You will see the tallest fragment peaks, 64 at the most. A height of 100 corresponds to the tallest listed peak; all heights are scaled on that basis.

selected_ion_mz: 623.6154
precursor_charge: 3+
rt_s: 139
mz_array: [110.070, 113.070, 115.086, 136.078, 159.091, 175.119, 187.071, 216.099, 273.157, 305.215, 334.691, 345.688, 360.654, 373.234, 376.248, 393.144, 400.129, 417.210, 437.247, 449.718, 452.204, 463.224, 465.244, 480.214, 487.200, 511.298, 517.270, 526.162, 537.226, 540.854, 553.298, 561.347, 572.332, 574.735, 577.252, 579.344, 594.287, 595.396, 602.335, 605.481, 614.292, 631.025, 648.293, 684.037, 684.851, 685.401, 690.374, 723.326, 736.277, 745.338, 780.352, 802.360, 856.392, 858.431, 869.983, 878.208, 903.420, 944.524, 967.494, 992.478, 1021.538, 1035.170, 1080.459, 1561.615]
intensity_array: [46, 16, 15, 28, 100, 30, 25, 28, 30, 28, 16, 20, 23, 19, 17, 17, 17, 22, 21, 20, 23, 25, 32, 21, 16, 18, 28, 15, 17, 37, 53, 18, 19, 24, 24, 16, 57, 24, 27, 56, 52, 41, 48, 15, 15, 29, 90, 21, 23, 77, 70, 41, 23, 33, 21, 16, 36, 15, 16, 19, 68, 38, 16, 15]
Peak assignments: {"175.119": "y1 +R", "577.252": "y4 +C[+57.0215]NQ", "648.293": "y5 +A", "745.338": "y6 +P", "802.360": "y7 +G", "903.420": "y8 +T", "452.204": "y8^2", "465.244": "b1 +[+304.2071]-C[+57.0215]", "594.287": "b2 +E", "723.326": "b3 +E", "780.352": "b4 +G", "437.247": "a1", "159.091": "imm. W", "305.215": "intact tag"}
Proposed peptide: [+304.2071]-C[+57.0215]EEGWTGPAC[+57.0215]NQR
Probability correct: 99%
Modified residues: a TMTpro tag on the N-terminus, carbamidomethylation on C1 and carbamidomethylation on C10
Elemental formula: C70[13C]7H118N22[15N]2O26S2
Monoisotopic mass: 1867.8266 Da
Precursor error: -1.2 ppm
Share of listed intensity explained: 32%
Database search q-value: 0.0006

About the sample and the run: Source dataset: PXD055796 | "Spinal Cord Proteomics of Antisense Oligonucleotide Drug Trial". The sample derives from Homo sapiens. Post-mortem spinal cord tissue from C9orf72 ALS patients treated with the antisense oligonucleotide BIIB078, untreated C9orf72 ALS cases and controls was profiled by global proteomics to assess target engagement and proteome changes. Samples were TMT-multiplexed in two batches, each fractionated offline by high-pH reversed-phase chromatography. Conditions of this sample: run type: fraction series; material: spinal cord tissue; extract: high-pH reversed-phase peptide fraction; fraction: 43. The proteins had been digested by trypsin. Acquisition: HCD on Orbitrap Astral.